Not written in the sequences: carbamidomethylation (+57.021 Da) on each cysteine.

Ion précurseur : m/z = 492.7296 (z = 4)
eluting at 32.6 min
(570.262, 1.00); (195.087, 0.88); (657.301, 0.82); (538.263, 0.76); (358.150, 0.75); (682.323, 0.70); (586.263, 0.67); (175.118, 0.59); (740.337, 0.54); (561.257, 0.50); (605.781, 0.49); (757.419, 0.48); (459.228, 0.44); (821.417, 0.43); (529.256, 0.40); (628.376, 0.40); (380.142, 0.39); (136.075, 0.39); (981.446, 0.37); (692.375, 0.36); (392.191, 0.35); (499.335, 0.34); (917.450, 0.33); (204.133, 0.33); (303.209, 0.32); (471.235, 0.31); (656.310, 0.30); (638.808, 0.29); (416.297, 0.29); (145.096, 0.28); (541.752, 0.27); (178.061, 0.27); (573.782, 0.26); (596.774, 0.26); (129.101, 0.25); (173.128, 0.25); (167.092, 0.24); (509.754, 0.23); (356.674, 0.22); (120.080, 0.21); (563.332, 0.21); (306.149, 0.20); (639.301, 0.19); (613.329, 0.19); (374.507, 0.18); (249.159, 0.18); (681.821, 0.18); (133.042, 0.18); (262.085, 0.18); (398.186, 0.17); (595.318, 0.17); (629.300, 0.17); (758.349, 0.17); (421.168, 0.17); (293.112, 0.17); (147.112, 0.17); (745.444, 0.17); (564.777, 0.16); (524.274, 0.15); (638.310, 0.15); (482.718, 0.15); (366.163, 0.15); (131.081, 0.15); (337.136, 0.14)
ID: GHYLN(deam)ATAGTCEEM(ox)LKR
P(correct): 99%
Chemical formula: C81H130N24O29S2; Theoretical neutral mass: 1966.8877 Da; Mass error: +0.8 ppm; Explained intensity: 65%; Neutral mass: 1966.889 Da; Order not fixed by the main ion series: G1-H2
Peak assignments:
(570.262, 1.00) y9(2+); (195.087, 0.88) b2; (657.301, 0.82) b6; (538.263, 0.76) y9-CH4SO(2+); (358.150, 0.75) b3; (682.323, 0.70) unassigned; (586.263, 0.67) b5; (175.118, 0.59) y1; (740.337, 0.54) b7-H2O; (561.257, 0.50) y9-H2O(2+); (605.781, 0.49) y10(2+); (757.419, 0.48) y6-CH4SO; (459.228, 0.44) unassigned; (821.417, 0.43) y6; (529.256, 0.40) unassigned; (628.376, 0.40) y5-CH4SO; (380.142, 0.39) unassigned; (136.075, 0.39) imm(Y); (981.446, 0.37) y7; (692.375, 0.36) y5; (392.191, 0.35) unassigned; (499.335, 0.34) y4-CH4SO; (917.450, 0.33) y7-CH4SO; (204.133, 0.33) unassigned; (303.209, 0.32) y2; (471.235, 0.31) b4; (656.310, 0.30) y11(2+); (638.808, 0.29) unassigned; (416.297, 0.29) y3; (145.096, 0.28) unassigned; (541.752, 0.27) y8(2+); (178.061, 0.27) unassigned; (573.782, 0.26) y10-CH4SO(2+); (596.774, 0.26) y10-H2O(2+); (129.101, 0.25) unassigned; (173.128, 0.25) unassigned; (167.092, 0.24) a2; (509.754, 0.23) y8-CH4SO(2+); (356.674, 0.22) unassigned; (120.080, 0.21) unassigned; (563.332, 0.21) y4; (306.149, 0.20) unassigned; (639.301, 0.19) unassigned; (613.329, 0.19) unassigned; (374.507, 0.18) unassigned; (249.159, 0.18) unassigned; (681.821, 0.18) unassigned; (133.042, 0.18) imm(C(cam)); (262.085, 0.18) internal-TC; (398.186, 0.17) unassigned; (595.318, 0.17) unassigned; (629.300, 0.17) a6; (758.349, 0.17) b7; (421.168, 0.17) unassigned; (293.112, 0.17) unassigned; (147.112, 0.17) unassigned; (745.444, 0.17) unassigned; (564.777, 0.16) unassigned; (524.274, 0.15) unassigned; (638.310, 0.15) unassigned; (482.718, 0.15) y7-NH3(2+); (366.163, 0.15) unassigned; (131.081, 0.15) unassigned; (337.136, 0.14) unassigned

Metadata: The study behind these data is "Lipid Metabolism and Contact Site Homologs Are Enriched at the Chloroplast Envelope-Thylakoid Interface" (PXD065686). This sample is of Lathyrus oleraceus origin. Cleaved with trypsin. Acquisition instrument: Orbitrap Eclipse.